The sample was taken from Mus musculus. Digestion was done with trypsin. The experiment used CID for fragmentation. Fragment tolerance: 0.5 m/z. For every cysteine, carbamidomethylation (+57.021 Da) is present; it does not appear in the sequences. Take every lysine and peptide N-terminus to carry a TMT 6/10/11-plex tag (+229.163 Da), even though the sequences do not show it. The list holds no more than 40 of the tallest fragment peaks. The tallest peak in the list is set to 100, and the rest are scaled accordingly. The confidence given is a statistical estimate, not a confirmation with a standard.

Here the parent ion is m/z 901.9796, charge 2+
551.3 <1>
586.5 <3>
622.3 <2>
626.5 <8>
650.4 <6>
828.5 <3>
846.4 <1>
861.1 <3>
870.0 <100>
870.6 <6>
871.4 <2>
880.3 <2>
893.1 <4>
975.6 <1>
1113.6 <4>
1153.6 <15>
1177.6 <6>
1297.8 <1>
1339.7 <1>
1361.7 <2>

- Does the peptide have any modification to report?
  Yes, the peptide is modified: oxidation on M2.

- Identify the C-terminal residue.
  Arginine, i.e. R.

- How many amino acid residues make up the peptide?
  It has 15 residues.

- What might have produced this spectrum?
  1. SM(+15.99)SVPVESDIAPVAR (99%)

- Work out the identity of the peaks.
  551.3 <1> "b3"
586.5 <3> "unknown"
622.3 <2> "a4"
626.5 <8> "y6"
650.4 <6> "b4"
828.5 <3> "unknown"
846.4 <1> "unknown"
861.1 <3> "unknown"
870.0 <100> "unknown"
870.6 <6> "unknown"
871.4 <2> "unknown"
880.3 <2> "unknown"
893.1 <4> "p-H2O 2+"
975.6 <1> "b7"
1113.6 <4> "unknown"
1153.6 <15> "y11"
1177.6 <6> "b9"
1297.8 <1> "unknown"
1339.7 <1> "y13"
1361.7 <2> "b11"

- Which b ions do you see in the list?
  b3, b4, b7, b9 and b11.